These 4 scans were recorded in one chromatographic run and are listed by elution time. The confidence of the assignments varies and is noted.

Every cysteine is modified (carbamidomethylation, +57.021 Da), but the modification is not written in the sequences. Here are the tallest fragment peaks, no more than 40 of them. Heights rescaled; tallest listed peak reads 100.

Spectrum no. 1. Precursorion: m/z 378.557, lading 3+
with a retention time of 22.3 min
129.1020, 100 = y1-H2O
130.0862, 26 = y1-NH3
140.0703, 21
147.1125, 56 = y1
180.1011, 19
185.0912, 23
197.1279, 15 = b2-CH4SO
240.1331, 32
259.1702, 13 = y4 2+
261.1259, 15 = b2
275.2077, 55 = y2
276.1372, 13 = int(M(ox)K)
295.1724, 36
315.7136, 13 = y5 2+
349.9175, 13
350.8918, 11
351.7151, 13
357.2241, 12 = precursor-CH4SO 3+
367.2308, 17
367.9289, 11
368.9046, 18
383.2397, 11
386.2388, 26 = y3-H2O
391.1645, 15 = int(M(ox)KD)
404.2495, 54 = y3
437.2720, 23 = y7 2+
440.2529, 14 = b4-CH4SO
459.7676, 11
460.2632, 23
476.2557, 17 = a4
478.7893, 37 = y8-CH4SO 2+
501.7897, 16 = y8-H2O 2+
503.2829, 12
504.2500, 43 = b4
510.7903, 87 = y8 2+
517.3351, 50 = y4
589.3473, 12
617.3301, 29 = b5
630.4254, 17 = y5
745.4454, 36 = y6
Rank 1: IM(ox)KDILEKK
P(correct): 0.99

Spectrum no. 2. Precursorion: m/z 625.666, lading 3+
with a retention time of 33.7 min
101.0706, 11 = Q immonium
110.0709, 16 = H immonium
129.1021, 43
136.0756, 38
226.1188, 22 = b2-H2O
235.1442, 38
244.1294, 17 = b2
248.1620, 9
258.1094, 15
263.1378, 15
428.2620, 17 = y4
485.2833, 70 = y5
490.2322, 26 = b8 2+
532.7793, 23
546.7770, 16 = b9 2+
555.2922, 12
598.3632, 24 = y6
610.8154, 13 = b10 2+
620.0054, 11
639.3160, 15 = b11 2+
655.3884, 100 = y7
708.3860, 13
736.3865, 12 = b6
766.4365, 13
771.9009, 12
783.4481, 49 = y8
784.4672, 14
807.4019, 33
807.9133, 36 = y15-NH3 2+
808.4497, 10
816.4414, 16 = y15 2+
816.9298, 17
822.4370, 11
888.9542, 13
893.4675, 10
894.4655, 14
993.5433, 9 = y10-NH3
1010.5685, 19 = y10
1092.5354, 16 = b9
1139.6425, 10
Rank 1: DKQNLHENLQGLGPGVR
P(correct): 0.99

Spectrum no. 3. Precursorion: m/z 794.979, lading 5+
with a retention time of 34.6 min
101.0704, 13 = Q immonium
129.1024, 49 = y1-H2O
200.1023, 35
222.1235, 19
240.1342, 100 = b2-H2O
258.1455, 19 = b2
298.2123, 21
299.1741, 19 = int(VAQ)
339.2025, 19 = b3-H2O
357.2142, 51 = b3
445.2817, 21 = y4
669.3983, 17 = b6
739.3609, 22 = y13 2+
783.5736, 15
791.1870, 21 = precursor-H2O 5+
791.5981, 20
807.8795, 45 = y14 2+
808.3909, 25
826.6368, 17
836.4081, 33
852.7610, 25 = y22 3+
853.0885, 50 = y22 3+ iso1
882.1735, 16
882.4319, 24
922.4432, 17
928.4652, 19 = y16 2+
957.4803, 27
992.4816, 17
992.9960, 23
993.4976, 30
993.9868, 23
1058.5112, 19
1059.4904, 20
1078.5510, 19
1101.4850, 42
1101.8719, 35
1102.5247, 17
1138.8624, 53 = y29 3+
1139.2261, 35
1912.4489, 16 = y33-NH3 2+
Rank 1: EKVAQLEAQCQEPCKDTVQIHDITGKDCQDIANK at M+1
P(correct): 0.60
Other contenders: EKVAQLEAQCQ(deam)EPCKDTVQIHDITGKDCQDIANK (0.15); EKVAQLEAQ(deam)CQEPCKDTVQIHDITGKDCQDIANK (0.15)

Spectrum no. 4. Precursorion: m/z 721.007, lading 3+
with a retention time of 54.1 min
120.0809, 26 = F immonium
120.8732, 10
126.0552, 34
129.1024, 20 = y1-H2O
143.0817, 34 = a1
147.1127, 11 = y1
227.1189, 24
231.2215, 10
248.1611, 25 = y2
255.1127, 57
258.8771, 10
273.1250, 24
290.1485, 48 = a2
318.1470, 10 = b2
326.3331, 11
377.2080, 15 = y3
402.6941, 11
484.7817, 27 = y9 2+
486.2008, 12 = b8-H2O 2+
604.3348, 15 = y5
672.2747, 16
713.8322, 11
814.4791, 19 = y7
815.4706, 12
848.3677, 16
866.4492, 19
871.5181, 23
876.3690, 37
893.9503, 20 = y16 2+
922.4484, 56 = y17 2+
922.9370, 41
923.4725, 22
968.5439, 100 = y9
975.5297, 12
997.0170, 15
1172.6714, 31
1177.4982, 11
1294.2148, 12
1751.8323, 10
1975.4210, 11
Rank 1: (ac)-QFGPYCGHGFPGPLNIETK
P(correct): 0.90

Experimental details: This sample is of Homo sapiens origin. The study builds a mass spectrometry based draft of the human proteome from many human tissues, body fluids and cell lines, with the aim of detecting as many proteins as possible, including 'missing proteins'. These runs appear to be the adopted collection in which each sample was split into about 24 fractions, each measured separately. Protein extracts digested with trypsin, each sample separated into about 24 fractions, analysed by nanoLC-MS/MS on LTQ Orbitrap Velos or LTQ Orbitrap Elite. Peptides were generated by digestion with trypsin. MS2 fragmentation method: HCD.